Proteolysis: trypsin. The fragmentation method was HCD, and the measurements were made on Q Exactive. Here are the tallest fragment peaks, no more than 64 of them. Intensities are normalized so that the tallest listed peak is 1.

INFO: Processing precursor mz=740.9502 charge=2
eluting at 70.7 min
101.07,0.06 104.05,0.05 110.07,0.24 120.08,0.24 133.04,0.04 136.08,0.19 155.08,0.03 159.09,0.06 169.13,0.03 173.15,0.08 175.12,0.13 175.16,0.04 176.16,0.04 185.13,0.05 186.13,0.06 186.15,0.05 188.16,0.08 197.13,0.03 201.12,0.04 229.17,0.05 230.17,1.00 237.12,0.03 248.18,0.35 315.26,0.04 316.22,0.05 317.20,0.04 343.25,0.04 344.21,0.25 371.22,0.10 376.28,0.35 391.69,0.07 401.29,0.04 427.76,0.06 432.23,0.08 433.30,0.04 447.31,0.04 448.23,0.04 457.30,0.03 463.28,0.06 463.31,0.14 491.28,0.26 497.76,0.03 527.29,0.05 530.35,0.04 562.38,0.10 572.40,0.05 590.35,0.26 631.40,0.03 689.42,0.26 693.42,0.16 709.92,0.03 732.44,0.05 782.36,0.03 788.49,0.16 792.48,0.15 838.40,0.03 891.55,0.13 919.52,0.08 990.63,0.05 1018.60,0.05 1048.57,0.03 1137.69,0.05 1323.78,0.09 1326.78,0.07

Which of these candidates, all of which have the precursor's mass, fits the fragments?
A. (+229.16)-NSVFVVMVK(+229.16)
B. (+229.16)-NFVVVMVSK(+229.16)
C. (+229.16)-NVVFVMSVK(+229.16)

Option B. b and y ions that find a matching peak: 3 for A, 14 for B and 9 for C.

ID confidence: 0.99
Peaks accounted for: 104.05 (immonium M), 120.08 (immonium F), 230.17 (whole tag), 316.22 (a1), 344.21 (b1), 376.28 (y1), 463.28 (a2), 491.28 (b2), 562.38 (y3), 590.35 (b3), 689.42 (b4), 693.42 (y4), 732.44 (precursor-NH3^2), 788.49 (b5), 792.48 (y5), 891.55 (y6), 919.52 (b6), 990.63 (y7), 1018.60 (b7), 1137.69 (y8)